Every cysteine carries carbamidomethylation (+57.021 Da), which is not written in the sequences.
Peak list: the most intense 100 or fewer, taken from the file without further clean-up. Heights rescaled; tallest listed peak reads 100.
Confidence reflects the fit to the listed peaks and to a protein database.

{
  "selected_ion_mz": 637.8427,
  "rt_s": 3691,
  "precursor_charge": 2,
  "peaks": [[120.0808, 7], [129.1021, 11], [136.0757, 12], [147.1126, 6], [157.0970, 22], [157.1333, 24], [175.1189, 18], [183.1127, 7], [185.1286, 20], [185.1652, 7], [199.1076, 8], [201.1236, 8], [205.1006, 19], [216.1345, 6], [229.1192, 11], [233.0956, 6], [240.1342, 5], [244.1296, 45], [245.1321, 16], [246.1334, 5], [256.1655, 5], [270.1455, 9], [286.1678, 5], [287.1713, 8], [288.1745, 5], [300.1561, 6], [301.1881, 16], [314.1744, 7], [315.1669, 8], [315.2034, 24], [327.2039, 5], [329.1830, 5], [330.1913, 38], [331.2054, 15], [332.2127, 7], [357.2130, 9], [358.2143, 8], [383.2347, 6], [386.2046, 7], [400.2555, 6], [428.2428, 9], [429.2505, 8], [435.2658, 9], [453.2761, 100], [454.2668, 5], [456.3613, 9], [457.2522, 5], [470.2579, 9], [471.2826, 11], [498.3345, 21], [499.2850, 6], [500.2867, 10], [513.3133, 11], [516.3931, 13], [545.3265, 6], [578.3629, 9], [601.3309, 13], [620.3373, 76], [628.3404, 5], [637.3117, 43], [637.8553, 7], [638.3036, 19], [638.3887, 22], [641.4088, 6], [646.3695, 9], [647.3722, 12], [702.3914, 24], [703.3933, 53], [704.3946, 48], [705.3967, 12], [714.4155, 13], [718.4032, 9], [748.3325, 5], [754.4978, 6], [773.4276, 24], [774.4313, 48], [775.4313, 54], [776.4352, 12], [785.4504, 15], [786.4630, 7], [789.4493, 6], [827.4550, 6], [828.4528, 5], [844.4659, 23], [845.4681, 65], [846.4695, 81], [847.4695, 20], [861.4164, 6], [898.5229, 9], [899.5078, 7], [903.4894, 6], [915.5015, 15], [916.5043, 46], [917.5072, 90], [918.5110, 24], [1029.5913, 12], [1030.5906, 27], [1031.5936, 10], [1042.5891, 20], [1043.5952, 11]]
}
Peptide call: TMGSLALTGQPAK
Posterior probability: 0.90
Runners-up: n/a
Modifications: none
Elemental formula: C54H95N15O18S
Intensity explained: 9%
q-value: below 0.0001
From protein: Acetylornithine aminotransferase (argD, P9WPZ7)
Protein's organism: Mycobacterium tuberculosis
Stretches of unproven order: T1-M2, G3-L5, G9-Q10, P11-A12
Assignments: y3 = 315.20 | y11 = 1042.59 | a2 = 205.10 | y8 = 785.45 | y6 = 601.33 | y7 = 714.42 | y11 M+1 = 1043.60 | y1-H2O = 129.10 | y5 = 500.29 | y2-NH3 = 201.12 | b2 = 233.10 | y1 = 147.11
Probably mixed in: LDAANAAALASSAK [z=2] - b2 = 229.12 | b3 = 300.16 | y7 = 647.37 | y9 = 789.45 | y10 = 903.49

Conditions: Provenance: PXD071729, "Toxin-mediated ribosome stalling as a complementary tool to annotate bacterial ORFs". Organism: Mycobacterium tuberculosis H37Rv. Protease for the digest: trypsin. Spectra from Orbitrap Eclipse.